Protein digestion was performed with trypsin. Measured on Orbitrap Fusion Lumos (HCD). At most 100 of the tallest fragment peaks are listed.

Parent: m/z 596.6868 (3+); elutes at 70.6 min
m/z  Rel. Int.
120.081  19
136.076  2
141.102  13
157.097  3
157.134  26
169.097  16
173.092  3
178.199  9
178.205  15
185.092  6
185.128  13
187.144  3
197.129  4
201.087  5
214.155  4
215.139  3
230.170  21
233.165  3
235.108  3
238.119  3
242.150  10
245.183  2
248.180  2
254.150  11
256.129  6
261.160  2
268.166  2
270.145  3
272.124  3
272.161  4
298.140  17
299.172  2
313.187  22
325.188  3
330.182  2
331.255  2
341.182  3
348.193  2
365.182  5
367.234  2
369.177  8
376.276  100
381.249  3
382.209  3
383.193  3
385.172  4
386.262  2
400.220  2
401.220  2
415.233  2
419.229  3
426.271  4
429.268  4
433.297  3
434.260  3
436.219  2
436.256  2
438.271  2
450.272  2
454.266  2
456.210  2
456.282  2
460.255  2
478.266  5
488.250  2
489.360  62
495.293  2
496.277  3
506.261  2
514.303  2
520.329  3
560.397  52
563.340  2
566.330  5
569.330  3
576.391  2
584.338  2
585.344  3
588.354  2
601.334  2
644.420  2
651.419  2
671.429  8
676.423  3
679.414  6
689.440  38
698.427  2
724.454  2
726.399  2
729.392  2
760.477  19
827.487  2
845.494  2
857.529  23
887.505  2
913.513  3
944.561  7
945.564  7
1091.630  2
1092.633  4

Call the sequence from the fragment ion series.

With m/z 596.6868 and charge 3+, the precursor has a neutral mass of 1787.039 Da.

y ions: C-terminus first, starting mass water plus a proton (19.018):
y1 376.276: +357.258 = K(+229.16)
y2 489.360: +113.084 = L/I
y3 560.397: +71.037 = A
y4 689.440: +129.043 = E
y5 760.477: +71.037 = A
y6 857.529: +97.052 = P
y7 944.561: +87.032 = S
y8 1091.630: +147.069 = F
Remainder from the last y ion to MH+: 696.42 = a gap of unknown composition

b series, N-terminal end first, starting from the mass of a proton (1.007):
b2 185.128: +184.121 = tentatively A + L/I, order unknown
b3 313.187: +128.059 = Q
b4 426.271: +113.084 = L/I
b6 584.338: +158.067 = tentatively A + S, or G + T, order unknown

The complement of y 1091.630 lies 113.09 from b 584.338: L/I

Combined: (184.121 Da)QL(158.067 Da)LFSPAEALK(tmt). These steps give only the mass of each gap. L is written for L/I.

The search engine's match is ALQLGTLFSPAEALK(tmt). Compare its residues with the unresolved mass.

184.121: AL, 184.121 by calculation
158.067: GT, 158.069 by calculation
Whole peptide: calculated 1787.040 Da, measured 1787.039.

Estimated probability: 99%
Peak labels: imm. F = 120.08 | internal PA-CO = 141.10 | internal SP-CO = 157.10 | a2 = 157.13 | internal PA = 169.10 | internal AE-CO = 173.09 | internal SP = 185.09 | b2 = 185.13 | internal TL-CO = 187.14 | internal TL-H2O = 197.13 | internal AE = 201.09 | internal LQ-CO = 214.16 | internal TL = 215.14 | intact tag = 230.17 | internal LF-CO = 233.17 | internal FS = 235.11 | internal SPA-H2O = 238.12 | internal LQ = 242.15 | y2 2+ = 245.18 | internal LGT-H2O = 254.15 | internal SPA = 256.13 | internal LF = 261.16 | internal AEA = 272.12 | internal LGT = 272.16 | internal PAE = 298.14 | internal QLG = 299.17 | b3 = 313.19 | internal LFS-H2O = 330.18 | internal LFS = 348.19 | internal PAEA = 369.18 | y1 = 376.28 | internal SPAE = 385.17 | internal QLGT = 400.22 | internal GTLF = 419.23 | b4 = 426.27 | y6 2+ = 429.27 | y2 = 489.36 | y3 = 560.40 | b6-H2O = 566.33 | b6 = 584.34 | y4-H2O = 671.43 | b7-H2O = 679.41 | y4 = 689.44 | y5 = 760.48 | y6 = 857.53 | b9-H2O = 913.51 | y7 = 944.56 | y7 isotope = 945.56 | y8 = 1091.63